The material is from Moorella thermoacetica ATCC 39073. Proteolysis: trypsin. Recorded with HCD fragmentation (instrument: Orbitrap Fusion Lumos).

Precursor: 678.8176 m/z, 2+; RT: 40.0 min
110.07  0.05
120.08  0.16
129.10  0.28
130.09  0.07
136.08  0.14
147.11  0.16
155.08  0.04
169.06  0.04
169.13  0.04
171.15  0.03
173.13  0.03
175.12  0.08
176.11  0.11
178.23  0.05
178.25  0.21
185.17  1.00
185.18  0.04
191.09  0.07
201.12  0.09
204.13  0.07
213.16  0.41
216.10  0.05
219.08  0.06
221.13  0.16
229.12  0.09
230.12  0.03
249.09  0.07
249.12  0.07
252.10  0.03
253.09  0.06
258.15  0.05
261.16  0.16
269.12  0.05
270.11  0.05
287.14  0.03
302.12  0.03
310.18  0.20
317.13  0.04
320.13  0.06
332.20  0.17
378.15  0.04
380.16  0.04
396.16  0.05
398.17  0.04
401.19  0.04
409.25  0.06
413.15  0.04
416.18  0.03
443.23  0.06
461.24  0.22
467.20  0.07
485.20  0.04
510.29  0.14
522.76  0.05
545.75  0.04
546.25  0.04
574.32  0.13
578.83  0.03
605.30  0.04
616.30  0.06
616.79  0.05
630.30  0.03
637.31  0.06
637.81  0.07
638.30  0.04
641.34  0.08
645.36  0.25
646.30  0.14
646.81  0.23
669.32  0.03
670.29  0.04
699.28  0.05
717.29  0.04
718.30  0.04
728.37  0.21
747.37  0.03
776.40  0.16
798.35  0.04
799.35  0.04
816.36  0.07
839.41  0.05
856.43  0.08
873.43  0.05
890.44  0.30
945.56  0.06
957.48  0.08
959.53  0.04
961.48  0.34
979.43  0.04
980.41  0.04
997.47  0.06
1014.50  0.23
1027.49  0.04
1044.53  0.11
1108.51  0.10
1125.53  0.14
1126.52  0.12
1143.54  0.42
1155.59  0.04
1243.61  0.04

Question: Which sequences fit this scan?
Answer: FTM(+15.99)ANMAIEAGGK [very high]

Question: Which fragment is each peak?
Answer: 120.08 = immonium F, 129.10 = y1-18, 130.09 = y1-17, 147.11 = y1, 204.13 = y2, 221.13 = a2, 249.12 = b2, 261.16 = y3, 302.12 = int. TM(+15.99)A-18, 317.13 = int. ANM, 320.13 = int. TM(+15.99)A, 332.20 = y4, 378.15 = b3-18, 396.16 = b3, 443.23 = y5-18, 461.24 = y5, 467.20 = b4, 546.25 = y11-17(2+), 574.32 = y6, 645.36 = y7, 776.40 = y8, 890.44 = y9, 961.48 = y10, 1108.51 = y11

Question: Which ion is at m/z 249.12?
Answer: Peak at m/z 249.12, assigned b2: the first 2 residues (FT), charge 1+.